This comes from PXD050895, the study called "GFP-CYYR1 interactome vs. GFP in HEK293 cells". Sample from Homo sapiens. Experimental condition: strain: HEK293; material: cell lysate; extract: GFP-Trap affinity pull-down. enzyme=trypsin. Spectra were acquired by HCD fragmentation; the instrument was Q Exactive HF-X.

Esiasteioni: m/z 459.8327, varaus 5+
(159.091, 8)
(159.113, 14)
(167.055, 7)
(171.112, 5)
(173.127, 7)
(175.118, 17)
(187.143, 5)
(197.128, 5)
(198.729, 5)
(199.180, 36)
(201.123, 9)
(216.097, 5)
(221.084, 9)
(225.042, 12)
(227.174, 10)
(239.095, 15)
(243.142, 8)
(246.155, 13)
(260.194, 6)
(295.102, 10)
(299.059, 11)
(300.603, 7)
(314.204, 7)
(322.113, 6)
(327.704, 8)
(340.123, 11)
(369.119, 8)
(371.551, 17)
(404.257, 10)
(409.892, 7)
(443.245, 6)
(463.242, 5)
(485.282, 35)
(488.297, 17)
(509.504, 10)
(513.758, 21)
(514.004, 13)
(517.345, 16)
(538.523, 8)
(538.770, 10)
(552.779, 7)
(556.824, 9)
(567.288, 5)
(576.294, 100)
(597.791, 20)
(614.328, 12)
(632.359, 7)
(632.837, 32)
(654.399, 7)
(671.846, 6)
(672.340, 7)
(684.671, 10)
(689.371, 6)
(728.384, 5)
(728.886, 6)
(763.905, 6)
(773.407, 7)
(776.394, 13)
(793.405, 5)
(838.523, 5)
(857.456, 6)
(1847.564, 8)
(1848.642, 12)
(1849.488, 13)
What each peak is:
| m/z | ion |
|---|---|
| 404.257 | y3+ |
| 517.345 | y4+ |
| 654.399 | y5+ |
| 327.704 | y5++ |
| 838.523 | y7+ |
| 488.297 | y8++ |
| 556.824 | y9++ |
| 371.551 | y9+++ |
| 614.328 | y10++ |
| 409.892 | y10+++ |
| 671.846 | y11++ |
| 728.384 | y12++ |
| 763.905 | y13++ |
| 684.671 | y17+++ |
| 159.091 | imm W |
| 728.886 | y12++ M+1 |
Shortlist:
1. SGVSDHWALDDHHALHLTRK, probability 99%
Formula: C100H151N33O30 | Theoretical neutral mass: 2294.1305 Da | Mass error: -1.5 ppm | Intensity explained: 20% | Bond coverage: 11 of 19 | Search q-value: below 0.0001